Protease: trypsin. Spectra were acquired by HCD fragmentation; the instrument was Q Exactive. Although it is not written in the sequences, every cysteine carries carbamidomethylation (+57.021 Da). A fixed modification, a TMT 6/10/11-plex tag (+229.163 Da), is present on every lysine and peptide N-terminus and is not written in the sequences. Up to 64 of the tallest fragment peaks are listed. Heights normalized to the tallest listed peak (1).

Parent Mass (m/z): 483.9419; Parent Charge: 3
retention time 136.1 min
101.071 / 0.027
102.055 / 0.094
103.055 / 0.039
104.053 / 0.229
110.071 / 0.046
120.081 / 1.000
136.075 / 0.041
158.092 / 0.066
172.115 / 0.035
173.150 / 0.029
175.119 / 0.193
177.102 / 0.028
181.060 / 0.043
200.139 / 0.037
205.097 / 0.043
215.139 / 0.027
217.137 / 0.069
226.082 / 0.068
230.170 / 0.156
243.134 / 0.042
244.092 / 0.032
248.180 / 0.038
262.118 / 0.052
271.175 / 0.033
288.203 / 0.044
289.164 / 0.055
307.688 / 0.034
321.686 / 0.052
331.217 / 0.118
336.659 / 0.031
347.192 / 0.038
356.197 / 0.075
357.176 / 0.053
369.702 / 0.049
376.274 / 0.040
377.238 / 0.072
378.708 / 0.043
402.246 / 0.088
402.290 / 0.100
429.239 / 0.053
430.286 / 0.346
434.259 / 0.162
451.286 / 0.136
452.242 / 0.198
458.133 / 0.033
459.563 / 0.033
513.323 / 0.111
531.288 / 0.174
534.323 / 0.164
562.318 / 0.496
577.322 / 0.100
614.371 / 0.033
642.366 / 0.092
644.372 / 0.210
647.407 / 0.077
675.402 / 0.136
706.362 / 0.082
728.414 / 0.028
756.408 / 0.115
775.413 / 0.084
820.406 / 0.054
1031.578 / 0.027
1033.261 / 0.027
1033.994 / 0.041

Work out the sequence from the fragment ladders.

The precursor ion at m/z 483.9419 carries charge 3+, so its neutral mass is 1448.804 Da.

y series from the C-terminal end, starting value H2O + H+ (19.018):
y1 175.119: +156.101 = R
y2 288.203: +113.084 = L/I
y3 402.246: +114.043 = N
y4 531.288: +129.042 = E
y5 644.372: +113.084 = L/I
y6 775.413: +131.041 = M
Subtracting the last y ion from MH+: 674.40 = an unread stretch

b ions: N-terminus first, starting mass one proton (1.007):
b1 377.238: +376.231 = F with the terminal +229.16
b2 434.259: +57.021 = G
b3 562.318: +128.059 = Q
b4 675.402: +113.084 = L/I

We match the spectrum to FGQIMIENLR, calculated mass 1448.801 Da. Telling L from I takes more than these masses.

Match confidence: 99%
Peak annotations: Imm-F (120.081), b3 (562.318), Imm-M (104.053), y5 (644.372), y1 (175.119), y4 (531.288), a3 (534.323), b2 (434.259), intact tag (230.170), b4 (675.402), Imm-E (102.055), y3 (402.246), y6 (775.413), a4 (647.407), b1 (377.238), int EN-H2O (226.082), y1-NH3 (158.092), int IEN (357.176), y2 (288.203), int IE (243.134), y2-NH3 (271.175), int EN (244.092), Imm-Q (101.071), int IE-CO (215.139)